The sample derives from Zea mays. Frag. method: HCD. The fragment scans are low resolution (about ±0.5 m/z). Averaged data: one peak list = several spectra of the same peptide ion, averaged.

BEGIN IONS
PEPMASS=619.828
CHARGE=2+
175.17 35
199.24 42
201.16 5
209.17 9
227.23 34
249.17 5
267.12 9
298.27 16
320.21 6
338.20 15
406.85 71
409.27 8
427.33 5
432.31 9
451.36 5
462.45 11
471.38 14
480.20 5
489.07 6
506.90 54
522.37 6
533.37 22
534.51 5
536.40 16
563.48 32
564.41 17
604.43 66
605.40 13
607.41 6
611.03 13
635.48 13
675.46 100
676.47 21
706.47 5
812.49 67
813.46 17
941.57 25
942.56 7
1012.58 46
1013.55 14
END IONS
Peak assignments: 175.17 y1, 199.24 a2, 209.17 b2-H2O, 227.23 b2, 298.27 b3, 338.20 y7 2+, 406.85 y8 2+, 409.27 b4-H2O, 427.33 b4, 432.31 y4, 462.45 y9-H2O 2+, 471.38 y9 2+, 506.90 y10 2+, 533.37 y5, 534.51 y5 13C, 536.40 a5, 563.48 y11 2+, 564.41 b5, 604.43 y6, 605.40 y6 13C, 607.41 a6, 611.03 precursor-H2O 2+, 635.48 b6, 675.46 y7, 676.47 y7 13C, 706.47 b7, 812.49 y8, 813.46 y8 13C, 941.57 y9, 942.56 y9 13C, 1012.58 y10, 1013.55 y10 13C
Suggested sequence: LLAEHAATAADR (99%)
Mods: none
Monoisotopic mass: 1237.6415 Da
Intensity explained: 95%
Cleavages seen: 9 of 11
Residues the ladder does not order: A9-D11